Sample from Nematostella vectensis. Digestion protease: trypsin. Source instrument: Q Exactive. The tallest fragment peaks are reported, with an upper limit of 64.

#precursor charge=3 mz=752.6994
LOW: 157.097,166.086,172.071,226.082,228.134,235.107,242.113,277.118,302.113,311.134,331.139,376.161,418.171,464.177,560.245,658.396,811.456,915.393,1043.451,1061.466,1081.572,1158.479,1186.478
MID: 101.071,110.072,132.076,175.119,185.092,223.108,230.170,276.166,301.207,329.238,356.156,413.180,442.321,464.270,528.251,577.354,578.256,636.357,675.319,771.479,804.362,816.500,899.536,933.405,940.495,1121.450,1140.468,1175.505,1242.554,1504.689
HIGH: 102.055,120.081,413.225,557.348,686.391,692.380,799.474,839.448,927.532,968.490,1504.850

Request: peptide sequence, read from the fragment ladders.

Precursor m/z 752.6994 at 3+ works out to 2255.076 Da neutral mass.

y series | from C-terminus | start H2O + H+ (19.018):
y1 175.119: +156.101 = R
y2 276.166: +101.047 = T
y3 413.225: +137.059 = H
y4 528.251: +115.026 = D
y5 675.319: +147.068 = F
y6 804.362: +129.043 = E
y7 933.405: +129.043 = E
y8 1061.466: +128.061 = Q
y9 1175.505: +114.039 = N
What remains between the final y ion and the whole peptide (MH+)? 1080.58 = a stretch of undetermined residues

Reading from the N-terminal end, the b series starts at a proton (1.007):
b1 301.207: +300.200 = A with the terminal +229.16
b2 464.270: +163.063 = Y
b3 577.354: +113.084 = L/I
b4 692.380: +115.026 = D
b5 839.448: +147.068 = F
b6 968.490: +129.042 = E
b7 1081.572: +113.082 = L/I

With a calculated mass of 2255.070 Da, (+229.16)-AYIDFEINQEEFDHTR is the matched peptide. These steps cannot tell L from I.

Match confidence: near certain
Identified fragments: 101.07 [immonium Q], 102.06 [immonium E], 110.07 [immonium H], 120.08 [immonium F], 175.12 [y1], 228.13 [internal IN], 230.17 [intact tag], 276.17 [y2], 277.12 [internal FE], 301.21 [b1], 413.23 [y3], 464.27 [b2], 528.25 [y4], 577.35 [b3], 675.32 [y5], 692.38 [b4], 804.36 [y6], 811.46 [a5], 839.45 [b5], 915.39 [y7-H2O], 933.41 [y7], 940.50 [a6], 968.49 [b6], 1043.45 [y8-H2O], 1061.47 [y8], 1081.57 [b7], 1158.48 [y9-NH3], 1175.51 [y9]